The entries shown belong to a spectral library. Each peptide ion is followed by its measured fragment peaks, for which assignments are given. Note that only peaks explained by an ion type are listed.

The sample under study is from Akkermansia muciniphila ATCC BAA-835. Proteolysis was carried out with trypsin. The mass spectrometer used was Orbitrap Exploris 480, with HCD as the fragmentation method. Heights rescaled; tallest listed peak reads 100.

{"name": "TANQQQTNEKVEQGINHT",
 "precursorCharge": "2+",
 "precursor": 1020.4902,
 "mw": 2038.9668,
 "data": [[1011.980, 100, "precursor-NH3++"], [1011.492, 50, "precursor-H2O++"], [371.167, 37, "y3+"], [257.124, 37, "y2+"], [798.374, 29, "y7+"], [541.273, 28, "y5+"], [960.964, 24, "b17++"], [1369.673, 24, "y12+"], [897.444, 23, "y8+"], [934.452, 22, "y16++"], [1025.534, 18, "y9+"], [1242.608, 17, "b11+"], [969.967, 16, "y17++"], [415.194, 16, "b4+"], [1497.715, 15, "y13+"], [1268.629, 14, "y11+"], [543.250, 14, "b5+"], [1371.652, 14, "b12+"], [110.071, 14, "imm(H)"], [925.941, 13, "y16-NH3++"], [1154.588, 12, "y10+"], [669.329, 12, "y6+"], [652.307, 12, "y6-NH3+"], [868.916, 11, "y15-NH3++"], [354.142, 11, "y3-NH3+"], [1480.697, 11, "y13-NH3+"], [239.114, 11, "y2-H2O+"], [877.434, 10, "y15++"], [671.315, 10, "b6+"], [243.109, 9, "internal NQ"], [804.877, 9, "y14-NH3++"], [1499.705, 9, "b13+"], [252.109, 9, "internal NH"], [526.227, 8, "b5-NH3+"], [353.156, 8, "y3-H2O+"], [1352.655, 8, "y12-NH3+"], [780.361, 8, "y7-H2O+"], [952.450, 7, "b17-NH3++"], [1015.441, 7, "b9+"], [287.134, 7, "b3+"], [925.443, 7, "y16-H2O++"], [1669.813, 6, "b15+"], [1251.608, 6, "y11-NH3+"], [651.323, 6, "y6-H2O+"], [804.385, 6, "y14-H2O++"], [654.284, 6, "b6-NH3+"]]}
Estimated probability: 99%

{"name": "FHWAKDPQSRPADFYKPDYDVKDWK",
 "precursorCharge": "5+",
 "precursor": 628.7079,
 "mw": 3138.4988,
 "data": [[129.102, 100, "y1-H2O+"], [285.135, 98, "b2+"], [333.192, 82, "y2+"], [338.195, 31, "y5++"], [702.837, 28, "b12-NH3++"], [785.375, 28, "b6+"], [583.280, 27, "y9++"], [599.493, 26, "y24^5 13C"], [785.720, 25, "y19+++"], [159.092, 24, "imm(W)"], [471.211, 24, "b3+"], [599.694, 21, "y24^5 13C2"], [257.140, 21, "a2+"], [120.081, 20, "imm(F)"], [136.076, 20, "imm(Y)"], [842.401, 19, "b14++"], [501.245, 19, "internal WAKD"], [1165.558, 19, "y9+"], [599.296, 16, "y24^5"], [147.113, 16, "y1+"], [110.071, 16, "imm(H)"], [625.310, 15, "precursor-NH3^5"], [822.392, 14, "b20+++"], [576.316, 13, "y4+"], [768.869, 13, "b13++"], [393.191, 12, "b6++"], [923.940, 11, "b15++"], [599.892, 11, "y24^5 13C3"], [448.219, 11, "y3+"], [753.372, 11, "y18+++"], [491.178, 11, "internal PDYD"], [316.165, 11, "y2-NH3+"]]}
Estimated probability: 99%

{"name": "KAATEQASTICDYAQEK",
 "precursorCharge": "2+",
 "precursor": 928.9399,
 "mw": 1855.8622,
 "data": [[920.431, 100, "precursor-NH3++"], [1157.515, 91, "y10+"], [1228.552, 86, "y11+"], [638.314, 85, "y5+"], [919.936, 72, "precursor-H2O++"], [1219.565, 68, "b12+"], [856.353, 64, "y7+"], [129.102, 63, "y1-H2O+"], [700.362, 50, "b7+"], [475.252, 48, "y4+"], [1356.616, 44, "y12+"], [1070.486, 43, "y9+"], [404.214, 39, "y3+"], [276.155, 38, "y2+"], [1453.663, 37, "b14+"], [501.270, 34, "b5+"], [629.325, 34, "b6+"], [1001.528, 32, "b10+"], [969.439, 31, "y8+"], [1485.654, 31, "y13+"], [1586.695, 29, "y14+"], [271.176, 26, "b3+"], [387.189, 25, "y3-NH3+"], [258.145, 24, "y2-H2O+"], [1339.583, 23, "y12-NH3+"], [136.076, 23, "imm(Y)"], [354.214, 22, "b4-H2O+"], [787.395, 22, "b8+"], [386.204, 21, "y3-H2O+"], [610.286, 21, "b12++"], [888.444, 20, "b9+"], [1382.627, 20, "b13+"], [753.340, 19, "y6+"], [1657.750, 18, "y15+"], [147.113, 18, "y1+"], [372.225, 17, "b4+"], [1581.736, 16, "b15+"], [1728.769, 15, "y16+"], [483.258, 14, "b5-H2O+"], [101.071, 13, "imm(Q)"], [258.108, 13, "internal EQ"], [612.302, 13, "b6-NH3+"], [983.515, 12, "b10-H2O+"], [200.139, 11, "b2+"], [691.817, 10, "b13++"], [130.086, 9, "y1-NH3+"], [253.166, 9, "b3-H2O+"], [1710.772, 8, "b16+"]]}
Estimated probability: 99%